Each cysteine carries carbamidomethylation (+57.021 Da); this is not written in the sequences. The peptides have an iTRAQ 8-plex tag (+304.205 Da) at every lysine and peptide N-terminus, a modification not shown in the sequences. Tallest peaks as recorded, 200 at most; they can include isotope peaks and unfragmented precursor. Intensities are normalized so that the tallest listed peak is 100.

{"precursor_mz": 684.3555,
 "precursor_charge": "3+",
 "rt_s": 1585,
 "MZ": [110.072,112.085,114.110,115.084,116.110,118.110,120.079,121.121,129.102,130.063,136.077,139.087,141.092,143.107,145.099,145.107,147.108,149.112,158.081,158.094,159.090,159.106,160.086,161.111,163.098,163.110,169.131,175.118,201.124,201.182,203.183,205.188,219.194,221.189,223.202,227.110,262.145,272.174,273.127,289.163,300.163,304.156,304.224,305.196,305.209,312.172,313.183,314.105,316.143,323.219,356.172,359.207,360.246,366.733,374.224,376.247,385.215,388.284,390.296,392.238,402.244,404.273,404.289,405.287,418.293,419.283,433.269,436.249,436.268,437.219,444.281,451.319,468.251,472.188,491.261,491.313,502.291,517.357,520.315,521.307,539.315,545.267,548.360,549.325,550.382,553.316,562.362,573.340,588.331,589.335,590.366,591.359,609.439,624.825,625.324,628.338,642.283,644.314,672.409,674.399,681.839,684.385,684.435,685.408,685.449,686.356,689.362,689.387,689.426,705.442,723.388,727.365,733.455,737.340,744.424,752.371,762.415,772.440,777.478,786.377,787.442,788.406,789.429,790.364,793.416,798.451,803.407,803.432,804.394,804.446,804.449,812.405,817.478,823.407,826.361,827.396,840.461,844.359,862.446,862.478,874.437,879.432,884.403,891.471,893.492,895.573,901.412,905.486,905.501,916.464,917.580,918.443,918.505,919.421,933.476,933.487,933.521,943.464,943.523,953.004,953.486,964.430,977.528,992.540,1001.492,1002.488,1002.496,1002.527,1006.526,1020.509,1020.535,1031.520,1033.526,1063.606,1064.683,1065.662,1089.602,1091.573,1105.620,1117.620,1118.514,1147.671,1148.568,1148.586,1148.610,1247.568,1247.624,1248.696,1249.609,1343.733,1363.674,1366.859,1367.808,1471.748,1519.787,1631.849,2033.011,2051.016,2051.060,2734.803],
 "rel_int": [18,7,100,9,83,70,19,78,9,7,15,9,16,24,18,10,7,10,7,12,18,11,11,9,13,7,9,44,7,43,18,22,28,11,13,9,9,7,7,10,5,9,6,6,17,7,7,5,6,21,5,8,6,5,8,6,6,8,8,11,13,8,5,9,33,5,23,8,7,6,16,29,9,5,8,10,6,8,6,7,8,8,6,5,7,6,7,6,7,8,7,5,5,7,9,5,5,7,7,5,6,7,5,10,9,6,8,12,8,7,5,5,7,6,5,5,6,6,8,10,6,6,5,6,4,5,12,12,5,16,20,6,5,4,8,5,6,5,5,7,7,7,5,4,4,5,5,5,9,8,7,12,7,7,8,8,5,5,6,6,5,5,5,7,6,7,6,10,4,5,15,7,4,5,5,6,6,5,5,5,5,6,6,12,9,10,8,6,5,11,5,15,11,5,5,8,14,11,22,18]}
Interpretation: RVEDESLDNTWLNR (0.99)
Elemental formula: C80[13C]7H139N26[15N]O30
Calculated mass: 2050.0386 Da
Error: +2.9 ppm
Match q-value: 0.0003
Measured neutral mass: 2050.045 Da
Residues whose order the peaks leave open: R1-E3
Matched peaks: 114.110 tag reporter | 116.110 tag reporter | 118.110 tag reporter | 121.121 tag reporter | 158.094 y1-17 | 159.090 imm(W) | 175.118 y1 | 289.163 y2 | 305.209 intact tag | 385.215 y3-17 | 402.244 y3 | 588.331 y4 | 624.825 b8^2+ | 625.324 b8^2+ M+1 | 672.409 b3-17 | 681.839 b9^2+ | 689.362 y5 | 689.426 b3 | 737.340 y12-18^2+ | 786.377 y6-17 | 803.407 y6 | 804.449 b4 | 901.412 y7-17 | 905.501 a5 | 916.464 b5-17 | 918.443 y7 | 933.487 b5 | 1002.527 b6-18 | 1020.535 b6 | 1031.520 y8 | 1247.624 y10

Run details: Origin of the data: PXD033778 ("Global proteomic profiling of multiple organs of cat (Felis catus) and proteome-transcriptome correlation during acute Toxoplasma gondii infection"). The biological source of the sample is Felis catus. Experimental condition: time: 7 days post-infection. Protein cleavage by trypsin. Tandem mass spectra were obtained on TripleTOF 5600.